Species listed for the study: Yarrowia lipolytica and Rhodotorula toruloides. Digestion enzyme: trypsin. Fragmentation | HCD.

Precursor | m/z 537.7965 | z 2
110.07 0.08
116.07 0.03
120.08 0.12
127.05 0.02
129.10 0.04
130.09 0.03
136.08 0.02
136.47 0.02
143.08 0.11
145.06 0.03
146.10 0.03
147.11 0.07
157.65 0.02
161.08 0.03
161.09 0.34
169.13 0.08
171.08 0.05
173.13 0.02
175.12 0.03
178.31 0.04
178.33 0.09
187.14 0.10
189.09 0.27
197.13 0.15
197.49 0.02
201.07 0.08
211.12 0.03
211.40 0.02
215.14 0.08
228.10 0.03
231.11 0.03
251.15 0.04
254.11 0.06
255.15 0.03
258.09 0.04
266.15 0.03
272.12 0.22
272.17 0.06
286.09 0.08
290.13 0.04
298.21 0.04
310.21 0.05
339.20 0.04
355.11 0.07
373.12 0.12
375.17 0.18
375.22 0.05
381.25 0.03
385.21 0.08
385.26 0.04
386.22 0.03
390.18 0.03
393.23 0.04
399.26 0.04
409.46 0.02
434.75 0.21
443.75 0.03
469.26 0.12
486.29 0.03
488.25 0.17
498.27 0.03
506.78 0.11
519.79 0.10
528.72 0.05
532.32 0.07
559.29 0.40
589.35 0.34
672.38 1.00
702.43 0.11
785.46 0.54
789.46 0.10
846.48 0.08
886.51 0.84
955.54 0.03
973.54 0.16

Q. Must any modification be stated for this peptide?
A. The answer is yes: N-ethylmaleimide on C8.

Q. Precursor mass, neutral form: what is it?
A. That works out to 1073.578 Da: (m/z − 1.00728) × 2.

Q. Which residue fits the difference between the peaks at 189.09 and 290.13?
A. The peaks are 101.04 apart, matching threonine (T) with residue mass 101.05.

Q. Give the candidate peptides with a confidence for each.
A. TSTILALC[Nethylmaleimide]K, near certain, 99%

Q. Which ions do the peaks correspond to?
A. y5 at 672.38 | y7 at 886.51 | y6 at 785.46 | y4 at 559.29 | a2 at 161.09 | b2 at 189.09 | b3-H2O at 272.12 | y7-H2O(2+) at 434.75 | y2 at 375.17 | y3 at 488.25 | y8 at 973.54 | internal-TI-H2O at 197.13 | internal-TI-CO at 187.14 | internal-TI at 215.14 | b4-H2O at 385.21 | y1 at 147.11 | b2-H2O at 171.08 | y6(2+) at 393.23 | b3 at 290.13 | internal-TILA at 399.26 | internal-ILA at 298.21 | y1-H2O at 129.10 | y1-NH3 at 130.09 | y7(2+) at 443.75
Further peaks fit a co-eluting peptide: C[Nethylmaleimide]GSLGFLPR, charge 2, m/z 537.77; its peaks: y1 at 175.12 | y2 at 272.17 | b2 at 286.09 | b3 at 373.12 | y3 at 385.26 | y4 at 532.32 | y5 at 589.35 | y6 at 702.43 | y7 at 789.46 | y8 at 846.48